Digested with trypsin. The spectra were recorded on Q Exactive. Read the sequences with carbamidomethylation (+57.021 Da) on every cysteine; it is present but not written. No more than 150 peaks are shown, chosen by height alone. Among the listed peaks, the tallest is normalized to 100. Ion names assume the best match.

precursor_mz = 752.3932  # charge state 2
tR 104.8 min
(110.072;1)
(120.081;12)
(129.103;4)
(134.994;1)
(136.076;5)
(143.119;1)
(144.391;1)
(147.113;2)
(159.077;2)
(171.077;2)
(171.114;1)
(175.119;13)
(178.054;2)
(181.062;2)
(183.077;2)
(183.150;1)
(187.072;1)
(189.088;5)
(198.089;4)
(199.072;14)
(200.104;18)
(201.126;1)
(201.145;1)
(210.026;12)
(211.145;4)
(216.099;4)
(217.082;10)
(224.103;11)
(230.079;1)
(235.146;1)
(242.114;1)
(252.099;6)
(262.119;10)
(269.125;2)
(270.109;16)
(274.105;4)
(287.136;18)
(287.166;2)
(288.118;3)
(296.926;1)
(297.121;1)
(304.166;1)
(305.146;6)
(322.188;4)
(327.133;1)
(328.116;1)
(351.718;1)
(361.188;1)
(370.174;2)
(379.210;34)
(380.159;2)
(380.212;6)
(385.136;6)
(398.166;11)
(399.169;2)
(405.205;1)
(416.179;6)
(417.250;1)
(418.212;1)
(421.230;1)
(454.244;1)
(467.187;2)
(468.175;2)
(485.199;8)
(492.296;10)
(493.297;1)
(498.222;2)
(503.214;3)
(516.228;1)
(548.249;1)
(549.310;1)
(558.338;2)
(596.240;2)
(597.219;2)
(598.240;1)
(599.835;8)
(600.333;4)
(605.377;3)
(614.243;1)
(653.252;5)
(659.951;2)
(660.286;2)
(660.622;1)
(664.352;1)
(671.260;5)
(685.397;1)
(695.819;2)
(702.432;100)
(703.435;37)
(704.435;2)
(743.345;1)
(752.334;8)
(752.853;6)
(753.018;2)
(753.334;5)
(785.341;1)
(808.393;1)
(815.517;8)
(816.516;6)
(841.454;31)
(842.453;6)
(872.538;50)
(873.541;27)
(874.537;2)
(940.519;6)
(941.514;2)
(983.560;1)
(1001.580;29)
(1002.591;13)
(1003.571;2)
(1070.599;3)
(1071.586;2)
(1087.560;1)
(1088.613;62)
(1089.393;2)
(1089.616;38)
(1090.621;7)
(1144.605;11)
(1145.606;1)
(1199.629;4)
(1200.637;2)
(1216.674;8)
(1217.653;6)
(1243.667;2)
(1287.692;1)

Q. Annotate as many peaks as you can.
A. 702.432 y6; 1088.613 y10; 872.538 y8; 1089.616 y10 M+1; 703.435 y6 M+1; 379.210 y3; 1001.580 y9; 873.541 y8 M+1; 287.136 int SAQ; 200.104 int AQ; 270.109 b3-H2O; 199.072 b2-H2O; 175.119 y1; 1002.591 y9 M+1; 120.081 immonium F; 398.166 b4-H2O; 217.082 b2; 492.296 y4; 1216.674 y11; 815.517 y7; 485.199 b5-H2O; 599.835 y11-H2O++; 1090.621 y10 M+2; 380.212 y3 M+1; 416.179 b4; 816.516 y7 M+1; 189.088 a2; 671.260 b7-H2O; 274.105 int SEG; 198.089 int QS-H2O; 600.333 y11-H2O++ M+1; 216.099 int QS; 322.188 y2; 211.145 int LP; 503.214 b5; 288.118 b3; 605.377 y5; 1070.599 y10-H2O; 159.077 int SA; 704.435 y6 M+2; 874.537 y8 M+2; 269.125 int SAQ-H2O; 1071.586 y10-NH3; 399.169 b4-H2O M+1; 187.072 int EG; 785.341 b8-NH3; 143.119 int GL-CO; 614.243 b6-H2O; 493.297 y4 M+1; 171.114 int GL; 183.150 int LP-CO

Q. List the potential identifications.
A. ESAQSEGLPLIGFR
P(correct): 0.99
Runners-up: none
Likely co-fragmented peptide: FNVGFVPGENLVGR (2+), giving 262.119 b2; 361.188 b3; 418.212 b4; 558.338 y5; 664.352 b6; 841.454 y8; 940.519 y9